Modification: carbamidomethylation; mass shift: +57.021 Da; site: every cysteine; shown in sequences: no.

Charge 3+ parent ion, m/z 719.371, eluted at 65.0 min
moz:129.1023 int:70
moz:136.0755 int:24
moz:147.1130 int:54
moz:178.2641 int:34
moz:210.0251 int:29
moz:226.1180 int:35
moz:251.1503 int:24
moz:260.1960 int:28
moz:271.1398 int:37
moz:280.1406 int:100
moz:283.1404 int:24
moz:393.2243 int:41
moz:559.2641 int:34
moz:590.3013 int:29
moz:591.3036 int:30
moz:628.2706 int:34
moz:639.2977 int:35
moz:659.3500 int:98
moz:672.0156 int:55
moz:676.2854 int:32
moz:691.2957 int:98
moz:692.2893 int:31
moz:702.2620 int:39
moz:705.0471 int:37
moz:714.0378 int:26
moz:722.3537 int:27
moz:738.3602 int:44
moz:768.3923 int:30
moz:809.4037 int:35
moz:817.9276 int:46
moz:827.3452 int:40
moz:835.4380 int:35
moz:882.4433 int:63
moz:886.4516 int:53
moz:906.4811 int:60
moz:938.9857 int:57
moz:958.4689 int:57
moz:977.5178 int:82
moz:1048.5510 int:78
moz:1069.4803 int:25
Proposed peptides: {"AAHLMDVAGNKAAALEMAMIK": "99%"}
Chemical formula: C92H158N26O27S3
Monoisotopic mass: 2155.0952 Da
Bonds covered: 13 of 20
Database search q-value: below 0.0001
Taxon: Mus musculus
Residues whose order the peaks leave open: M5-D6, G9-K11, E16-M19
Identified fragments: 129.1023 = y(1)-H2O, 147.1130 = y(1), 251.1503 = internal HL, 260.1960 = y(2), 280.1406 = b(3), 393.2243 = b(4), 590.3013 = b(12)^2, 639.2977 = b(6), 672.0156 = y(19)^3, 722.3537 = y(6), 738.3602 = b(7), 809.4037 = b(8), 835.4380 = y(7), 882.4433 = y(17)^2, 906.4811 = y(8), 938.9857 = y(18)^2, 977.5178 = y(9), 1048.5510 = y(10)

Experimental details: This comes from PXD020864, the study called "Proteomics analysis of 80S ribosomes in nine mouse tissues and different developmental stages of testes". Sample source (organism): Mus musculus. Recorded for this sample: material: kidney; time: adult; extract: 80S ribosome (monosome) proteins. The proteins were cleaved with trypsin. The measurements used Orbitrap Fusion Lumos as the mass spectrometer and HCD for fragmentation.